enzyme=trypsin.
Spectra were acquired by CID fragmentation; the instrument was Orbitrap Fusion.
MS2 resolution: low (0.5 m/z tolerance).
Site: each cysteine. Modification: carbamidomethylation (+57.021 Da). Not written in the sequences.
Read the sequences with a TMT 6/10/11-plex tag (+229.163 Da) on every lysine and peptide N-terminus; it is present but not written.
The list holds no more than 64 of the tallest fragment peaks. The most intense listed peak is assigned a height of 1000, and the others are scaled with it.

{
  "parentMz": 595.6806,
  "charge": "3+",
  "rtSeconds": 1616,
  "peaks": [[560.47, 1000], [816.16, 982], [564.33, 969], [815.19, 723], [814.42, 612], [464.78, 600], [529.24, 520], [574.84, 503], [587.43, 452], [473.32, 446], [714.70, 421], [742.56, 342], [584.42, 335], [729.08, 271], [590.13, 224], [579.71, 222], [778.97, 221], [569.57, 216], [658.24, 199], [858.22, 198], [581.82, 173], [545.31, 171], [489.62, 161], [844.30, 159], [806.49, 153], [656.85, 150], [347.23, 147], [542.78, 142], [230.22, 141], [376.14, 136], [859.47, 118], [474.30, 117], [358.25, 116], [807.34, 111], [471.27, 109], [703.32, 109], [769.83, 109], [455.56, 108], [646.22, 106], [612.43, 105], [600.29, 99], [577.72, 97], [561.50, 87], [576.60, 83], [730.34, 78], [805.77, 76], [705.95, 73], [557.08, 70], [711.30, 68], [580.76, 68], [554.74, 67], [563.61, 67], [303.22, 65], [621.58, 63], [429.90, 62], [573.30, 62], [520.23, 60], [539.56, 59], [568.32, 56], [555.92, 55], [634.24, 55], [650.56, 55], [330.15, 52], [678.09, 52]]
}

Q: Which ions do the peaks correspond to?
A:
376.14 y1 +K
473.32 y2 +P
464.78 y6++
658.24 y9++ +EEE
714.70 y10++ +L
471.27 b2 +QL
600.29 b3 +E
729.08 b4 +E
858.22 b5 +E
656.85 b9++
330.15 a1
529.24 b7++ or y7++
474.30 y2 iso1

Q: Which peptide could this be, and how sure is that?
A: {"QLEEEQAVRPK": "secure, 99%"}

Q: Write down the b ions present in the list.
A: b2, b3, b4, b5 and b9.